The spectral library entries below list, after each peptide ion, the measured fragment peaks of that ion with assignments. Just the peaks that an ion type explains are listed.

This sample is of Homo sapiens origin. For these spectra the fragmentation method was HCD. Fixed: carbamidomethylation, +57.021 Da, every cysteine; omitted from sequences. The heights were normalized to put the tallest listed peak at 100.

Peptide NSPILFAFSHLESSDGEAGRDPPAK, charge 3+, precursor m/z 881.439
(147.114, 3%) <y1+>; (174.088, 9%) <a2+>; (183.150, 18%) <internal PI-CO>; (202.083, 7%) <b2+>;
(211.145, 16%) <internal PI>; (266.151, 2%) <internal PPA>; (281.126, 5%) <b3-H2O+>; (282.108, 3%) <b3-NH3+>;
(298.176, 3%) <y3-NH3+>; (299.136, 8%) <b3+>; (315.204, 9%) <y3+>; (324.230, 9%) <internal PIL>;
(395.196, 4%) <b4-NH3+>; (412.258, 100%) <y4+>; (471.297, 3%) <internal PILF>; (499.255, 2%) <y10++>;
(508.281, 3%) <b5-NH3+>; (525.307, 4%) <b5+>; (542.337, 2%) <internal PILFA>; (655.351, 3%) <b6-NH3+>;
(726.385, 2%) <b7-NH3+>; (740.407, 3%) <y7+>; (811.445, 5%) <y8+>; (814.414, 10%) <y23+++>;
(833.401, 5%) <y16++>; (876.915, 6%) <y17++>; (950.447, 9%) <y18++>; (985.966, 13%) <y19++>;
(997.511, 11%) <y10+>; (1050.501, 2%) <y20-H2O++>; (1050.993, 3%) <y20-NH3++>; (1059.504, 23%) <y20++>;
(1107.030, 3%) <b21-H2O++>; (1107.526, 6%) <b21-NH3++>; (1112.538, 2%) <y11+>; (1116.038, 26%) <b21++>;
(1172.590, 3%) <y22++>; (1199.560, 2%) <y12+>; (1221.120, 9%) <y23++>; (1286.600, 5%) <y13+>;
(1415.641, 5%) <y14+>; (1528.724, 4%) <y15+>
Confidence in the match: confident

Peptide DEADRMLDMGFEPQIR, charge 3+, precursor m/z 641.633
(175.120, 14%) <y1+>; (177.103, 9%) <internal GF-CO>; (201.124, 31%) <internal LD-CO>; (205.098, 5%) <internal GF>;
(217.083, 13%) <a2+>; (226.119, 8%) <internal PQ>; (229.119, 24%) <internal LD>; (245.078, 11%) <b2+>;
(249.124, 3%) <internal FE-CO>; (257.161, 10%) <y4++>; (277.119, 5%) <internal FE>; (288.205, 3%) <y2+>;
(339.205, 3%) <internal PQI>; (416.262, 5%) <y3+>; (513.317, 100%) <y4+>; (516.264, 3%) <internal DRML>;
(624.350, 6%) <y5-H2O+>; (718.287, 4%) <b6+>; (746.877, 3%) <y12++>; (789.427, 13%) <y6+>;
(803.377, 4%) <a7+>; (831.363, 9%) <b7+>; (839.909, 12%) <y14++>; (846.451, 33%) <y7+>;
(946.398, 32%) <b8+>; (977.494, 10%) <y8+>; (1077.431, 5%) <b9+>; (1092.521, 4%) <y9+>;
(1134.459, 18%) <b10+>
Confidence in the match: confident